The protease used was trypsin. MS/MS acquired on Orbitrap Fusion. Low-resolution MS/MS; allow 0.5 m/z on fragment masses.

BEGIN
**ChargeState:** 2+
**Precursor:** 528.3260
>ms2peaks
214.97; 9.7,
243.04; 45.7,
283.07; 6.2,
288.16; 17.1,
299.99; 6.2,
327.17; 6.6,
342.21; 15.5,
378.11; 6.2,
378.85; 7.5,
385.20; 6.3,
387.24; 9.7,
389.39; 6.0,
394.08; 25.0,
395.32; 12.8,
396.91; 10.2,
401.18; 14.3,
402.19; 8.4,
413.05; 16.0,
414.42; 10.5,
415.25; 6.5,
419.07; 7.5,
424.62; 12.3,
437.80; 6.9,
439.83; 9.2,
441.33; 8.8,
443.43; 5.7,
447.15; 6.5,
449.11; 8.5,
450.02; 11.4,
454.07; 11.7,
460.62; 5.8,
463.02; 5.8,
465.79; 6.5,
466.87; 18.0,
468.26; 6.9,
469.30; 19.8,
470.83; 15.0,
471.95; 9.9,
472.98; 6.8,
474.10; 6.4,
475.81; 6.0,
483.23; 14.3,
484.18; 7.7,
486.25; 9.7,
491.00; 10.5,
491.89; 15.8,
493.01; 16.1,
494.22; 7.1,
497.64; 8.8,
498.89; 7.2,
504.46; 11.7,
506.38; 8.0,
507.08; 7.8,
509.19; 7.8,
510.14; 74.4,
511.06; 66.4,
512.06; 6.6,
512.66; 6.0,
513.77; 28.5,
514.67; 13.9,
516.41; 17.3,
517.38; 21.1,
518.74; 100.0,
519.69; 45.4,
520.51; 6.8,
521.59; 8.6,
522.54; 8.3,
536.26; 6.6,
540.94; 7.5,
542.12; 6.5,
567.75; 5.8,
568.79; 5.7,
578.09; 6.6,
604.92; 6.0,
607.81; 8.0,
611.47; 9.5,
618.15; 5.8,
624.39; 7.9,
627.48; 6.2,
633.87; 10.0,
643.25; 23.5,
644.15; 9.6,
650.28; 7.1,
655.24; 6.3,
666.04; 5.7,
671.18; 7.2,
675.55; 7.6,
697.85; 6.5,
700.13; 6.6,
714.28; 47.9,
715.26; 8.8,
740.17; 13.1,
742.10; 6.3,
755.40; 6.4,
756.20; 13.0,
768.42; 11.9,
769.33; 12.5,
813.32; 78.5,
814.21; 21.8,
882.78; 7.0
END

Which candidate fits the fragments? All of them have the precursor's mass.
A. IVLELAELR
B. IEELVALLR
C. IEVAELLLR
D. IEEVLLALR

Answer: C, IEVAELLLR. Matched b and y fragment ions: 4 for A, 7 for B, 13 for C and 7 for D.

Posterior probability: 99%
Ions assigned: 214.97 is a2+, 243.04 is b2+, 288.16 is y2+, 342.21 is b3+, 401.18 is y3+, 413.05 is b4+, 643.25 is y5+, 644.15 is y5+ 13C, 655.24 is b6+, 714.28 is y6+, 715.26 is y6+ 13C, 768.42 is b7+, 813.32 is y7+, 814.21 is y7+ 13C